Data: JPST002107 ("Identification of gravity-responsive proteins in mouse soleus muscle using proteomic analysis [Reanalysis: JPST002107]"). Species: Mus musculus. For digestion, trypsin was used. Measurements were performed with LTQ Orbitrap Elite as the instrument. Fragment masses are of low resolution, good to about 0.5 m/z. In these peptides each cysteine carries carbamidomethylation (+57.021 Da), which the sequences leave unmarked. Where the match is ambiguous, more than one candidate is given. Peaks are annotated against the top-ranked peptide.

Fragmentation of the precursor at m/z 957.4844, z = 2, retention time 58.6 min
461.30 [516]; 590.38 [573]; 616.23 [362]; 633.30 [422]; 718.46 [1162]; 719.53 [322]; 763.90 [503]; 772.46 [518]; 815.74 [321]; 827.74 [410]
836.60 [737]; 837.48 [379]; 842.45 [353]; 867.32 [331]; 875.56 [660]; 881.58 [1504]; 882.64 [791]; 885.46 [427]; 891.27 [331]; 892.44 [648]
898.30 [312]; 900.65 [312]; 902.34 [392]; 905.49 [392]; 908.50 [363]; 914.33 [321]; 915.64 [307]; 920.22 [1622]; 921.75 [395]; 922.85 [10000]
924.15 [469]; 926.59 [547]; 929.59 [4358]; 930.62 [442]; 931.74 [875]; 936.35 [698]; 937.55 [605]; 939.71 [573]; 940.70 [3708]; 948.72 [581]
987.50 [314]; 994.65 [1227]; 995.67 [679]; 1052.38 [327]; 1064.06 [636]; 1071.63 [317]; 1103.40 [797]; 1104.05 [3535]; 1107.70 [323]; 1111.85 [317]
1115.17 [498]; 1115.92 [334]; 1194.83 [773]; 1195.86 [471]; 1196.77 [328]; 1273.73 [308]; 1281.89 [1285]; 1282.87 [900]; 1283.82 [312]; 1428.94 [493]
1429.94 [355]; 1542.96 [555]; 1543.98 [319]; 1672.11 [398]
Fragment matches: 461.30 y4, 590.38 y5 +E, 718.46 y6 +K, 881.58 y7 +Y, 994.65 y8 +L, 1107.70 y9 +I, 1194.83 y10 +S, 1281.89 y11 +S, 1428.94 y12 +F, 1542.96 y13 +N, 836.60 y14(2+) +E, 900.65 y15(2+) +Q, 633.30 b5, 616.23 b5-17, 948.72 precursor-18(2+), 719.53 y6+i, 882.64 y7+i, 995.67 y8+i, 1195.86 y10+i, 1282.87 y11+i, 1429.94 y12+i, 1543.98 y13+i
Interpretation: NQENFSSILYKENLSK (confidence 0.99)
PTMs: none
Molecular formula: C84H132N22O29
Monoisotopic mass: 1912.9531 Da
Precursor error: +0.6 ppm
Source protein: Nebulin (Neb, A0A571BF58)
Protein positions: 7028-7043
Order taken from the database: N13-K16